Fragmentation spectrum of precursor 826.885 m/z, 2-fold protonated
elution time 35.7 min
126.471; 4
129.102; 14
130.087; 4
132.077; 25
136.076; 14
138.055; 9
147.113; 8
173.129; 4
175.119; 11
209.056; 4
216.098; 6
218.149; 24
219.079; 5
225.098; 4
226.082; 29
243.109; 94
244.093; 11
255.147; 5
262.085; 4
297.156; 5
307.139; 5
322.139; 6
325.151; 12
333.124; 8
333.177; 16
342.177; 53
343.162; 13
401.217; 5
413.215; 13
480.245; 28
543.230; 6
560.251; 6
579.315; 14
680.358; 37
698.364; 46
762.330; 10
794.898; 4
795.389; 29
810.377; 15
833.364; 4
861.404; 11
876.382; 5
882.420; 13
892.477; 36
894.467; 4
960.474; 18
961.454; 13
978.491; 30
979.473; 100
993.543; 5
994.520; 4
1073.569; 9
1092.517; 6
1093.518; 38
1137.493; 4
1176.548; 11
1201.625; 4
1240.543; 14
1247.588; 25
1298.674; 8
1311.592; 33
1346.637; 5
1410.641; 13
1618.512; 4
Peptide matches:
1. NQVAM(ox)NPSN(deam)TVFDAK - almost certain
Theoretical neutral mass: 1651.7512 Da | Backbone bonds with an ion: 13 of 14 | Protein's organism: Sordaria macrospora | Neutral mass: 1651.755 Da
Explained peaks: {"y1-H2O": 129.10, "y1-NH3": 130.09, "y1": 147.11, "y2": 218.15, "int AM(ox)": 219.08, "b2-H2O": 225.10, "b2-NH3": 226.08, "b2": 243.11, "int M(ox)N": 262.09, "b3-NH3": 325.15, "int AM(ox)N": 333.12, "y3": 333.18, "b3": 342.18, "b4": 413.22, "y4": 480.25, "b5-NH3": 543.23, "b5": 560.25, "y5": 579.32, "y6": 680.36, "y7": 795.39, "y8": 882.42, "y9-H2O": 961.45, "y9": 979.47, "y10": 1093.52, "y11-CH4SO": 1176.55, "y11": 1240.54, "y12-CH4SO": 1247.59, "y12": 1311.59, "y13": 1410.64}

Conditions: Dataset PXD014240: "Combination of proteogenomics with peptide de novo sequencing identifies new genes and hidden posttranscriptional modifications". The sample analysed here came from Sordaria macrospora. Sample details: strain: R19027 (wild type); genotype: wild type; genome: PRJNA391581; material: mycelium; time: 7 days; medium: BMM liquid medium; method: trypsin digestion, pH 8. Digestion enzyme: trypsin.